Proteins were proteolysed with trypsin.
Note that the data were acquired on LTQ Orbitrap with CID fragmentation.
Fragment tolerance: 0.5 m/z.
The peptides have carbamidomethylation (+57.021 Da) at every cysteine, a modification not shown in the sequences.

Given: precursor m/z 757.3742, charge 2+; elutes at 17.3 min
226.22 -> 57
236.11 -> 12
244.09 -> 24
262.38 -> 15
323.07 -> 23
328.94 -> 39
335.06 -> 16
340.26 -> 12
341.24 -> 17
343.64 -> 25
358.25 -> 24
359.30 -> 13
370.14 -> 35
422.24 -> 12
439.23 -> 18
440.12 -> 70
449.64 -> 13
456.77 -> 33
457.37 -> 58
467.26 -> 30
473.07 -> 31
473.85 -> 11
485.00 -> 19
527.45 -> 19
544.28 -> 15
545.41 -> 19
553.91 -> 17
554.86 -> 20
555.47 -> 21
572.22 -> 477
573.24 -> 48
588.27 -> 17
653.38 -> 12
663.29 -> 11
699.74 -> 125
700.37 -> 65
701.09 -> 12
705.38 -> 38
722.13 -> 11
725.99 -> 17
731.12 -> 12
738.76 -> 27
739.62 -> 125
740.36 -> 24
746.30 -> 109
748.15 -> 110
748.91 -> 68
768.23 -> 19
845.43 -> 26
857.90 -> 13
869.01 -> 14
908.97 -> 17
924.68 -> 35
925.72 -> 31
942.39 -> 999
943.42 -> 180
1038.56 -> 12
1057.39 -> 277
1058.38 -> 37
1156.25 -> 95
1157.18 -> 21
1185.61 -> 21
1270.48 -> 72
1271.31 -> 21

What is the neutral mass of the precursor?
First m/z − 1.00728, then × 2: 1512.734 Da.

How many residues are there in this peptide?
14 amino acid residues.

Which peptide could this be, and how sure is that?
1. DKNVDPVGTCVGPR (0.99)

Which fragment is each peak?
942.39 = y9, 572.22 = b5, 1057.39 = y10, 943.42 = y9 isotope, 699.74 = y13^2+, 748.15 = precursor-18^2+, 746.30 = y7, 1156.25 = y11, 1270.48 = y12, 440.12 = b4-17, 457.37 = b4, 573.24 = b5 isotope, 328.94 = y3, 845.43 = y8, 740.36 = a7, 358.25 = b3, 244.09 = b2, 1157.18 = y11 isotope, 1271.31 = y12 isotope, 1185.61 = b11

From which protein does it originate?
Transcription termination/antitermination protein NusA (nusA, A0A2T5IK92), residues 241 to 254.